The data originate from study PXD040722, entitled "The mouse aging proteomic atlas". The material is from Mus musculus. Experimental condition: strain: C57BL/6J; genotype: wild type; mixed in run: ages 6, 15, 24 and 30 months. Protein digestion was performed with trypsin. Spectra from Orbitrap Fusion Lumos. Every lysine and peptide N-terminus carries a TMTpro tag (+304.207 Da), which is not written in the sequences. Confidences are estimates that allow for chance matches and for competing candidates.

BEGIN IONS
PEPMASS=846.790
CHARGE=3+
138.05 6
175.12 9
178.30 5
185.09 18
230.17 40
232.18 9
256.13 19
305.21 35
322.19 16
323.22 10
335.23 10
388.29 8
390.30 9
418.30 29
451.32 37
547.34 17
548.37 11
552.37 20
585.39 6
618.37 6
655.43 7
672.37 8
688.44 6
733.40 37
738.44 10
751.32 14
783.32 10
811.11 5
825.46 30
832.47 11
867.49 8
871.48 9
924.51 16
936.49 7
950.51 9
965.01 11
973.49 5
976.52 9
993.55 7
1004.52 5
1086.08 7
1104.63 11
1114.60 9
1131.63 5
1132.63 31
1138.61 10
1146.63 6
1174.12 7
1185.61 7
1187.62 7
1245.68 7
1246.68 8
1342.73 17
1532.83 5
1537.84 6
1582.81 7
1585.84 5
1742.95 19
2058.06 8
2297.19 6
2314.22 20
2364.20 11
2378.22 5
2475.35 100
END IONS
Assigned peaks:
451.32  y(1) +K
552.37  y(2) +T
738.44  y(3) +W
867.49  y(4) +E
418.30  b(1) +L
547.34  b(2) +E
618.37  b(3) +A
733.40  b(4) +D
832.47  b(5) +V
976.52  b(7) +SG
1132.63  b(8) +R
1245.68  y(8)-CH4SO
1342.73  y(9)-CH4SO
390.30  a(1)
1104.63  a(8)
825.46  prec-CH4SO+++
305.21  whole tag
1246.68  y(8)-CH4SO isotope
Peptide call: LEADVSGRPPPTM[Oxidation]EWTK (confident)
Monoisotopic mass: 2537.3445 Da; Share of listed intensity explained: 38%; Cleavages seen: 11 of 16; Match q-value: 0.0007; From protein: Titin (Ttn, A2ASS6); Protein positions: 23270-23286; Taxon: Mus musculus; Measured neutral mass: 2537.348 Da; Order taken from the database: S6-G7, P9-M13